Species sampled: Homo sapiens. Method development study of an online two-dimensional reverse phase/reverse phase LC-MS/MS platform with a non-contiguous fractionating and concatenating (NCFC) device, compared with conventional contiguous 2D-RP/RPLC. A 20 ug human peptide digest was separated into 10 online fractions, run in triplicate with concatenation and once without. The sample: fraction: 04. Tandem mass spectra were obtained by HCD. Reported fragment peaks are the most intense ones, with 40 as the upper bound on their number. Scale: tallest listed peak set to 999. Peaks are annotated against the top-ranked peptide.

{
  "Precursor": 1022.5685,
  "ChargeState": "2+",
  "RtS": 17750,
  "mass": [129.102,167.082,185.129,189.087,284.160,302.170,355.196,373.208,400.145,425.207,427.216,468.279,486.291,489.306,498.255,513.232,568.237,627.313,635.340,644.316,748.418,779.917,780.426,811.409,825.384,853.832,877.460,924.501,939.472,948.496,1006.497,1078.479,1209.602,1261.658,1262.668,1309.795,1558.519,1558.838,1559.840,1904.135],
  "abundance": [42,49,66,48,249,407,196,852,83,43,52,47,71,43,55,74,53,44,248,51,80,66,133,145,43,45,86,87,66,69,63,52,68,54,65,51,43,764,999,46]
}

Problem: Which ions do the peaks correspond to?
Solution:
425.207 → y3 +DYK
635.340 → y5 +PL
748.418 → y6 +L
877.460 → y7 +E
948.496 → y8 +A
1261.658 → y11 +EAI
1558.838 → y14 +PSI
779.917 → y14++
189.087 → b2 +ST
302.170 → b3 +I
373.208 → b4 +A
486.291 → b5 +I
129.102 → y1-H2O
284.160 → b3-H2O
355.196 → b4-H2O
468.279 → b5-H2O
185.129 → int IA
427.216 → int PSIE
498.255 → int PSIEA
1262.668 → y11 isotope
1559.840 → y14 isotope

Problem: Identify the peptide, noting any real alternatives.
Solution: {"STIAIPSIEAIAELPLDYK": "almost certain, 99%"}

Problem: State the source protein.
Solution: 5'-nucleotidase domain-containing protein 1 (NT5DC1, Q5TFE4), residues 406 to 424.

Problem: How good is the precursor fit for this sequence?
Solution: The theoretical m/z is 1022.5643, which gives an error of +4.1 ppm.

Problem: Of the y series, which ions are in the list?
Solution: y3, y5, y6, y7, y8, y11 and y14.

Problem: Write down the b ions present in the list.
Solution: b2, b3, b4 and b5.